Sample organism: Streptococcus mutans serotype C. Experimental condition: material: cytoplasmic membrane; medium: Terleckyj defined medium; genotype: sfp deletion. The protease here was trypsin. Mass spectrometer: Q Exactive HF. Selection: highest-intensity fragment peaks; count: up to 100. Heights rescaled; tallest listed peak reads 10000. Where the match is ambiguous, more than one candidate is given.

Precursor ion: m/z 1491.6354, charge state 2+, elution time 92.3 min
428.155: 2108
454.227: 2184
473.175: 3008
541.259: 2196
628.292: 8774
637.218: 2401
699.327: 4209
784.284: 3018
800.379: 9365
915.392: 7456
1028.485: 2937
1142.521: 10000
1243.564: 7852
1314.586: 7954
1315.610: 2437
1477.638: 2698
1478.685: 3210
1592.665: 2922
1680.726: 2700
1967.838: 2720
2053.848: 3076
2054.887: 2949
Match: GNGFDYFQSASESDYATNLDTASSSGYK
Confidence: 90%
Alternatives: -
Mods: none
Precursor error: +2.9 ppm
Matched intensity: 77%
Source protein: BMP family protein (lpp, Q4U3W7)
Position in protein: 72-99
Protein's organism: Streptococcus mutans
Precursor neutral mass: 2981.256 Da
Peak labels: 1142.521 is y11, 800.379 is y8, 628.292 is y6, 1314.586 is y13, 1243.564 is y12, 915.392 is y9, 699.327 is y7, 2053.848 is y20, 784.284 is b7-NH3, 473.175 is b5-H2O, 1028.485 is y10, 637.218 is b6-NH3, 541.259 is y5, 454.227 is y4